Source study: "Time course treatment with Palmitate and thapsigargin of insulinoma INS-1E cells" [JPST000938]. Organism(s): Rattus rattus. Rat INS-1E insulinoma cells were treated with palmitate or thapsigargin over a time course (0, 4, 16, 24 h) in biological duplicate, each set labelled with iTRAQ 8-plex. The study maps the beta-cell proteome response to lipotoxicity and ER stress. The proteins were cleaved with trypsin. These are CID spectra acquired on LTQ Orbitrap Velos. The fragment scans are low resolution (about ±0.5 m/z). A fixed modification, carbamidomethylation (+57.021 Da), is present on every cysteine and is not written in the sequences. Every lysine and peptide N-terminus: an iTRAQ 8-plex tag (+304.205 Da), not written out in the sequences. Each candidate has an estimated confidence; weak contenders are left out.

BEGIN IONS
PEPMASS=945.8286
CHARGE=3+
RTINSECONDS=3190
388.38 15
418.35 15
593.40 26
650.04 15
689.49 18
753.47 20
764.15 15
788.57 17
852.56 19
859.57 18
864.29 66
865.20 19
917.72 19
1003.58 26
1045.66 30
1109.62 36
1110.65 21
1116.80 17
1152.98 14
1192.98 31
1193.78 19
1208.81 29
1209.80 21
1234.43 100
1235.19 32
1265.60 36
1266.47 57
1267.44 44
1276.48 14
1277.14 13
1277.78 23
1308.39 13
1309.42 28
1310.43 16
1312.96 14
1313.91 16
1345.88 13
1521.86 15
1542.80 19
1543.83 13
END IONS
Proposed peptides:
1. M[+15.9949]ATEVAADALGEEW[+15.9949]KGYVVR (confidence 35%)
Precursor neutral mass: 2834.464 Da
Assignments:
593.40: y5
753.47: b4
852.56: b5
864.29: y12^2
1109.62: b8
1110.65: b8 M+1
1192.98: y19^2
1542.80: y10
1543.83: y10 M+1